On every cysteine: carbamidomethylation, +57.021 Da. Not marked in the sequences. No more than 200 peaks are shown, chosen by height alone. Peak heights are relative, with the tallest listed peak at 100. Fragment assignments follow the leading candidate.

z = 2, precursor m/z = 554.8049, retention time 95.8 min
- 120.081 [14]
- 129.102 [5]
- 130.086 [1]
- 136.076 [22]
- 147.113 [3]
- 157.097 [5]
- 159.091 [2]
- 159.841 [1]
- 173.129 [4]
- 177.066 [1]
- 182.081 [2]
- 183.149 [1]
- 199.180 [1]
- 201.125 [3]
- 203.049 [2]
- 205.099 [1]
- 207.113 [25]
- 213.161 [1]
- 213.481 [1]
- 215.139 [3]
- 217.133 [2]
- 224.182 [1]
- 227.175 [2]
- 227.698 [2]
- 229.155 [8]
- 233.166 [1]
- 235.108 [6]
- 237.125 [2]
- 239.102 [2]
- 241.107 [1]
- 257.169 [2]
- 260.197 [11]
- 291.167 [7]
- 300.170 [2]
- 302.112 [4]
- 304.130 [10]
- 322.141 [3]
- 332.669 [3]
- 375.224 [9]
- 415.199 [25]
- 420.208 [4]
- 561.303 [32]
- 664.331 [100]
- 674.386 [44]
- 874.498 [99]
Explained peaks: 147.113 [y1 +K], 260.197 [y2 +L], 375.224 [y3 +D], 561.303 [y4 +W], 674.386 [y5 +L], 874.498 [y7 +SI], 235.108 [b2 +AY], 322.141 [b3 +S], 129.102 [y1-H2O], 130.086 [y1-NH3], 304.130 [b3-H2O], 207.113 [a2], 173.129 [internal SI-CO], 199.180 [internal IL-CO], 201.125 [internal SI], 227.175 [internal IL], 300.170 [internal LW], 302.112 [internal WD], 415.199 [internal LWD], 136.076 [imm Y], 159.091 [imm W]
Proposed peptides:
- AYSILWDLK - firm
Theoretical neutral mass: 1107.5964 Da
Bonds covered: 7 of 8
Source protein: Surfeit locus protein 4 (SURF4, O15260)
Residues: 107-115
Species: Homo sapiens
Observed mass: 1107.595 Da
Cleavage: one end was not made by the enzyme
Stretches of unproven order: A1-Y2

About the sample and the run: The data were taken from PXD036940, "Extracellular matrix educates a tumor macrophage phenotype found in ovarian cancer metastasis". Sample origin: Homo sapiens. Sample conditions: clinical group: ovarian cancer metastasis; extract: ECM enrichment, urea solubilization, trypsin digest. Protease for the digest: trypsin. Mass spectrometer: Q Exactive.